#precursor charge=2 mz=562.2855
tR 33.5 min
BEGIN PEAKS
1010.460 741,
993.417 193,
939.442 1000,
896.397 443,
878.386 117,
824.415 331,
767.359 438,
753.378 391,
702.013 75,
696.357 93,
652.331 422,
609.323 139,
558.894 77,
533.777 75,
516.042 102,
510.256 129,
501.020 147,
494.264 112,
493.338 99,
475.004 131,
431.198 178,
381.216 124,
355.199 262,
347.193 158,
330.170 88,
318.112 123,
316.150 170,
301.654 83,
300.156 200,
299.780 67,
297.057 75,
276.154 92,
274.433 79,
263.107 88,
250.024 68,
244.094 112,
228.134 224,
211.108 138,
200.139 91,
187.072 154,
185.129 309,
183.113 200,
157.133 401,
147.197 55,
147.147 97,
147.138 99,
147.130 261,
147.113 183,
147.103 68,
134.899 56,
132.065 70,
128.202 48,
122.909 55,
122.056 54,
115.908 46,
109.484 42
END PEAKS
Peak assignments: [(147.11, "y1"), (381.22, "y3"), (510.26, "y4"), (609.32, "y5"), (696.36, "y6"), (753.38, "y7"), (824.42, "y8"), (939.44, "y9"), (185.13, "b2"), (300.16, "b3"), (200.14, "y2-H2O"), (157.13, "a2"), (187.07, "internal-AD"), (244.09, "internal-DAG"), (316.15, "internal-SVE")]
Peptide candidates: {"IADAGSVEYAK": 0.99}
Theoretical neutral mass: 1122.5557 Da; Intensity explained: 39%; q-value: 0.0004; Protein: Tagatose 1,6-diphosphate aldolase (lacD, Q97QL3); Protein positions: 171-181; Species: Streptococcus pneumoniae; Observed mass: 1122.556 Da
Probably co-isolated: LNEDGTFAEK (2+), giving b2 228.13, y2 276.15, y3 347.19, y4 494.26, y6 652.33, y7 767.36, y8 896.40

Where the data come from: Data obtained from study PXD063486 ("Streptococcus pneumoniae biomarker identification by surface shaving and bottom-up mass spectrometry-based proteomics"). organism=Streptococcus pneumoniae. Surface proteomics of 11 genetically diverse clinical Streptococcus pneumoniae strains, selected by pan-genome analysis, to find species-specific protein and peptide biomarkers for diagnostics and treatment targets. Each strain was surface-shaved with trypsin in three biological replicates and analysed by label-free LC-MS/MS. Sample details: strain: CCUG 17113; material: intact cells (surface-shaved peptides); medium: Columbia agar with 5% horse blood; time: 18 h (stationary phase); extract: trypsin surface shaving; method: Orbitrap Fusion Lumos, DDA. The digest was prepared with trypsin.